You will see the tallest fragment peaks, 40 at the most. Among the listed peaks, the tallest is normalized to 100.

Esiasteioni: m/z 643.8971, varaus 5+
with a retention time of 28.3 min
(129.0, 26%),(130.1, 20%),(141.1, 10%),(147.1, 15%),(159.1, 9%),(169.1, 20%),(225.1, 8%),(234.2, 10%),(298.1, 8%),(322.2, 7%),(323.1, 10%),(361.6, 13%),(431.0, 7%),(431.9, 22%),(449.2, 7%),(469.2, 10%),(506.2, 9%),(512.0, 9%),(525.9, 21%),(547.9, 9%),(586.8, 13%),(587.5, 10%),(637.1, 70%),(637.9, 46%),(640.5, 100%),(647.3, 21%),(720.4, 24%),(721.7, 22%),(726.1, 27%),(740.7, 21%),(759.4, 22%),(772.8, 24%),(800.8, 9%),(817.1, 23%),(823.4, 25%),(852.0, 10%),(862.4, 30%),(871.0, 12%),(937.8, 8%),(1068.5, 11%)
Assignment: QGEDNSHTQDTEDLEKDTREELPVNTSK (confidence 0.90)
Modifications: none | Elemental formula: C129H207N39O57 | Mass error: -0.2 ppm | From protein: Protein LYRIC (Mtdh, Q80WJ7) | Position in protein: 449-476 | Species: Mus musculus | Residues whose order the peaks leave open: Q1-S6, H7-Q9, D10-E12, D13-L14, E15-D17, R19-L22, P23-V24, N25-T26
Ion assignments:
(129.0, 26%) [unassigned],(130.1, 20%) [unassigned],(141.1, 10%) [unassigned],(147.1, 15%) [y1],(159.1, 9%) [unassigned],(169.1, 20%) [b2-17],(225.1, 8%) [y4^2],(234.2, 10%) [y2],(298.1, 8%) [b3-17],(322.2, 7%) [unassigned],(323.1, 10%) [y6^2],(361.6, 13%) [unassigned],(431.0, 7%) [y4-18],(431.9, 22%) [unassigned],(449.2, 7%) [y4],(469.2, 10%) [unassigned],(506.2, 9%) [unassigned],(512.0, 9%) [unassigned],(525.9, 21%) [unassigned],(547.9, 9%) [unassigned],(586.8, 13%) [y10^2],(587.5, 10%) [unassigned],(637.1, 70%) [y11^2],(637.9, 46%) [unassigned],(640.5, 100%) [precursor-18^5],(647.3, 21%) [unassigned],(720.4, 24%) [unassigned],(721.7, 22%) [unassigned],(726.1, 27%) [unassigned],(740.7, 21%) [y19^3],(759.4, 22%) [unassigned],(772.8, 24%) [unassigned],(800.8, 9%) [unassigned],(817.1, 23%) [unassigned],(823.4, 25%) [y14^2],(852.0, 10%) [unassigned],(862.4, 30%) [y22^3],(871.0, 12%) [y15-18^2],(937.8, 8%) [y16^2],(1068.5, 11%) [unassigned]

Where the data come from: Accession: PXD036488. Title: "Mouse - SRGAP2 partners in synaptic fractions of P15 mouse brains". Biological source: Mus musculus. Cleavage enzyme: trypsin. Acquisition: HCD on Orbitrap Fusion. Fragment tolerance: 0.5 m/z.